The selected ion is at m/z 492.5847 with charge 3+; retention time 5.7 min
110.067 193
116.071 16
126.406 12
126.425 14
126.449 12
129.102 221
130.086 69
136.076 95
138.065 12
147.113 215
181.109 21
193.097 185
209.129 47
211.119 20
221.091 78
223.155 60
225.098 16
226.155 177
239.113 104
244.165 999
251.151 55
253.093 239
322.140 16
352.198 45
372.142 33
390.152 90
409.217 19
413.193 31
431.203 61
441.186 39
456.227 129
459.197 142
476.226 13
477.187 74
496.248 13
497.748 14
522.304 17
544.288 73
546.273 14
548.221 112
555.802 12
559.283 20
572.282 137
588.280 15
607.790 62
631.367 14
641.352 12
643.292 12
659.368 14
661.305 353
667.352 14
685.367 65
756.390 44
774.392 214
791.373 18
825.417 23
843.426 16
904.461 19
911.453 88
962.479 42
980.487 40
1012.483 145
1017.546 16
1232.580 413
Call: GYTHIIASHHDPK
Confidence in the match: almost certain, 99%
PTMs: none
Chemical formula: C66H98N20O19
Calculated mass: 1474.7317 Da
Matched intensity: 72%
Bond coverage: 11 of 12
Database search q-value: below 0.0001
Protein: Pentafunctional AROM polypeptide (SMACR_02366, A0A8S8ZL03)
Location: 1159-1171
Species: Sordaria macrospora
Peak identities:
110.067 193 ?
116.071 16 ?
126.406 12 ?
126.425 14 ?
126.449 12 ?
129.102 221 y1-H2O
130.086 69 y1-NH3
136.076 95 Imm-Y
138.065 12 ?
147.113 215 y1
181.109 21 ?
193.097 185 a2
209.129 47 ?
211.119 20 int TH-CO
221.091 78 b2
223.155 60 int HI-CO
225.098 16 int SH
226.155 177 y2-H2O
239.113 104 int TH
244.165 999 y2
251.151 55 int HI
253.093 239 int HD
322.140 16 b3
352.198 45 int THI
372.142 33 ?
390.152 90 int HHD
409.217 19 int IASH
413.193 31 ?
431.203 61 a4
441.186 39 b4-H2O
456.227 129 ?
459.197 142 b4
476.226 13 ?
477.187 74 int SHHD
496.248 13 y4
497.748 14 ?
522.304 17 ?
544.288 73 a5
546.273 14 ?
548.221 112 ?
555.802 12 ?
559.283 20 b10++
572.282 137 b5
588.280 15 ?
607.790 62 b11-H2O++
631.367 14 ?
641.352 12 ?
643.292 12 ?
659.368 14 ?
661.305 353 ?
667.352 14 b6-H2O
685.367 65 b6
756.390 44 b7
774.392 214 ?
791.373 18 y7
825.417 23 b8-H2O
843.426 16 b8
904.461 19 y8
911.453 88 ?
962.479 42 b9-H2O
980.487 40 b9
1012.483 145 ?
1017.546 16 y9
1232.580 413 b11

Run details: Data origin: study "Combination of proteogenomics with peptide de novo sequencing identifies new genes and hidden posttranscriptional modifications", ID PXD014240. The sample was obtained from Sordaria macrospora. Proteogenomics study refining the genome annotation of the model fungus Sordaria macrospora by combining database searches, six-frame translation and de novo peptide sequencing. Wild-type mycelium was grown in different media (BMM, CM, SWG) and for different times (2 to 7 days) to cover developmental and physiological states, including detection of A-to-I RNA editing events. Peptides were generated by digestion with trypsin.